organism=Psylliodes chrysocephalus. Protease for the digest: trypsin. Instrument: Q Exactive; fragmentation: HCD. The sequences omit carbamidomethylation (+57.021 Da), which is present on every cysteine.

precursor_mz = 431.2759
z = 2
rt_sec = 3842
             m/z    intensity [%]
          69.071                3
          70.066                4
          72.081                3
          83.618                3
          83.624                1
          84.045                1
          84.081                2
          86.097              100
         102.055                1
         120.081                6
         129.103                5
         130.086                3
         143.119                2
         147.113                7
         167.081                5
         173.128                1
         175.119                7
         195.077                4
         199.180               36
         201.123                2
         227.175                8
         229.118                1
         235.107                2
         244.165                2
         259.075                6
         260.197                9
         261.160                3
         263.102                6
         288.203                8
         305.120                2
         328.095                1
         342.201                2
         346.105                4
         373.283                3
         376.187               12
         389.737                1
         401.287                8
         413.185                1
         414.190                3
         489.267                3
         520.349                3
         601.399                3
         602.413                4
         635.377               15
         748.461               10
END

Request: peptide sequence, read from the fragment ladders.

In neutral form, the 2+ precursor at m/z 431.2759 has a mass of 860.537 Da.

For the y series, read from the C-terminus and start from water plus a proton (19.018):
y1 147.113: +128.095 = K
y2 260.197: +113.084 = L/I
y3 373.283: +113.086 = L/I
y4 520.349: +147.066 = F
y5 635.377: +115.028 = D
y6 748.461: +113.084 = L/I
End of the y ladder to MH+: 113.08 = L/I

The b ladder begins at 1.007 (a proton) and is read from the N-terminus:
b2 227.175: +226.168 = maybe L/I + L/I
b3 342.201: +115.026 = D
b4 489.267: +147.066 = F
From the last b ion to the whole peptide (MH+ - H2O): 354.27 = residues left unassigned

The spectrum matches ILDFLLK, whose calculated mass is 860.537 Da. The mass differences alone cannot distinguish L from I.

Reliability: 0.99
Ion assignments: y1+ = 147.113, y2+ = 260.197, y3+ = 373.283, y4+ = 520.349, y5+ = 635.377, y6+ = 748.461, b2+ = 227.175, b3+ = 342.201, b4+ = 489.267, y1-H2O+ = 129.103, y1-NH3+ = 130.086, a2+ = 199.180, internal-LD-CO = 201.123, internal-LD = 229.118, internal-DF-CO = 235.107, internal-FL = 261.160, internal-DF = 263.102, internal-LDF = 376.187, immonium K-NH3 = 84.081, immonium L/I = 86.097, immonium F = 120.081